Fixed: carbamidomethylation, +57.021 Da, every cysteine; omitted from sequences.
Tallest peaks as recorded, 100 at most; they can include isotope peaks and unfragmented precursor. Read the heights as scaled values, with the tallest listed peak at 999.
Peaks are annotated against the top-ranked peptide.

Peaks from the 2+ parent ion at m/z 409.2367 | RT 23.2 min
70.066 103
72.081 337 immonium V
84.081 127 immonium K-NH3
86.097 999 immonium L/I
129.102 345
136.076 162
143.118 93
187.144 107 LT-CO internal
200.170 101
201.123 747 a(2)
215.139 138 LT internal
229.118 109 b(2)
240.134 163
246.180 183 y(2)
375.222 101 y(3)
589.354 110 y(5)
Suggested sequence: DLTIEKV
Assignment confidence: strong, 90%
Elemental formula: C36H64N8O13; Calculated mass: 816.4593 Da; Precursor mass error: -0.5 ppm; Intensity explained: 75%; Protein match: Leukotriene A-4 hydrolase (LTA4H, P09960); Cleavage: one end was not made by the enzyme

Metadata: The origin of the sample is Homo sapiens. Conditions of this sample: material: neutrophil extracellular trap proteins (nuclease-released); treatment: A23187 (calcium ionophore); dose: 3.8 µM; time: 4 h stimulation; medium: RPMI 1640 with 2% human AB serum. The protease here was trypsin. MS used: Q Exactive.